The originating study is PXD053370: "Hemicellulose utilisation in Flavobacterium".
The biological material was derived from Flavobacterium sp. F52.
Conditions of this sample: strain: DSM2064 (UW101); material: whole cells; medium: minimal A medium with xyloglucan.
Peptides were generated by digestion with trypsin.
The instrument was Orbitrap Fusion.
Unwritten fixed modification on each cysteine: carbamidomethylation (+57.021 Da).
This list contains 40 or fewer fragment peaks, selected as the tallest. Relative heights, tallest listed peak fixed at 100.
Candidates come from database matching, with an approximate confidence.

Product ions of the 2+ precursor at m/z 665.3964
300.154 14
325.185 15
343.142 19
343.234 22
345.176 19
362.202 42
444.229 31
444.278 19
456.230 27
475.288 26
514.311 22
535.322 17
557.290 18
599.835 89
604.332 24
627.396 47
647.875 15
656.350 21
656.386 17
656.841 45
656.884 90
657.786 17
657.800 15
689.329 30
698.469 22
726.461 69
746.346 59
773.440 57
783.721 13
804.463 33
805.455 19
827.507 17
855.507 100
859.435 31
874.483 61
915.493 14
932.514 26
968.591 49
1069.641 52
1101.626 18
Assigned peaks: y3 = 362.202, y4 = 475.288, y5 = 604.332, b4 = 514.311, b5 = 627.396, b6 = 726.461, b7 = 855.507, b8 = 968.591, b9 = 1069.641, b9^2+ = 535.322, y3-17 = 345.176, a6 = 698.469, a7 = 827.507, p-18^2+ = 656.386, p-17^2+ = 656.884
Putative IDs:
1. RFPIIVEITNK: strong
Elemental formula: C62H104N16O16
Precursor error: -2.5 ppm
Order not fixed by the main ion series: R1-I4, N10-K11
Likely co-fragmented peptide: MPNLTGIEVVEK (2+, m/z 665.36): b3 = 343.142, b4 = 456.230, y7 = 773.440, y8 = 874.483